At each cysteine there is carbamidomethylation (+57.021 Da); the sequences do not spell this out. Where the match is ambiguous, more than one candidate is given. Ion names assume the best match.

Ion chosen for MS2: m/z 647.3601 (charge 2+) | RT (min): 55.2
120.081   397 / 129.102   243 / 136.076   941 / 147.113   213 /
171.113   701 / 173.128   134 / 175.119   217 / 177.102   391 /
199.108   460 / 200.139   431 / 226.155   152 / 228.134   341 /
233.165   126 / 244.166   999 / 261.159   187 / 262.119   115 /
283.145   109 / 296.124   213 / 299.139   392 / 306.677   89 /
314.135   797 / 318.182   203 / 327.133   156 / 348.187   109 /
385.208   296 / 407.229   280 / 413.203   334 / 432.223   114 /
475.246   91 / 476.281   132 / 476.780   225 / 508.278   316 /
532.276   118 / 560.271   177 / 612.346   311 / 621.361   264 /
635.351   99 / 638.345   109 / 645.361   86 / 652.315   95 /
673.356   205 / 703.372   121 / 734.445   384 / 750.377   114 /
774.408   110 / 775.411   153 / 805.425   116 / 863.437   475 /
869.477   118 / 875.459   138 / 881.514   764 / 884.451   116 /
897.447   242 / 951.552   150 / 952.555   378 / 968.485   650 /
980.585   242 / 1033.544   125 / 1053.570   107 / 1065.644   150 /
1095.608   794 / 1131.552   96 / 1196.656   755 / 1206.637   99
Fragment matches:
m/z 147.113: y1+
m/z 244.166: y2+
m/z 407.229: y3+
m/z 508.278: y4+
m/z 621.361: y5+
m/z 734.445: y6+
m/z 881.514: y7+
m/z 980.585: y8+
m/z 1095.608: y9+
m/z 1196.656: y10+
m/z 199.108: b2+
m/z 314.135: b3+
m/z 413.203: b4+
m/z 560.271: b5+
m/z 673.356: b6+
m/z 129.102: y1-H2O+
m/z 226.155: y2-H2O+
m/z 296.124: b3-H2O+
m/z 869.477: b8-H2O+
m/z 171.113: a2+
m/z 385.208: a4+
m/z 532.276: a5+
m/z 645.361: a6+
m/z 233.165: internal-FL-CO
m/z 261.159: internal-FL
m/z 120.081: imm(F)
m/z 136.076: imm(Y)
Proposed peptides:
- PTDVFLITYPK [almost certain, 99%]
Modifications: none
Elemental formula: C63H96N12O17
Precursor error: +3.1 ppm
Share of listed intensity explained: 59%
Cleavages seen: 10 of 10
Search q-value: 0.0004

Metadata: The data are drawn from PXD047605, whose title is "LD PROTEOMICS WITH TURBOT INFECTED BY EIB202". Sample: Scophthalmus maximus. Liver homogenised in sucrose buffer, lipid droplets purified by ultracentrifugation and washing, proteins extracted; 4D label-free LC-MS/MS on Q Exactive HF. Sample conditions: material: liver lipid droplets; time: 48 hours post-injection; treatment: PBS injection (control). Protease used: trypsin. Fragmentation by HCD; spectra measured on Q Exactive HF.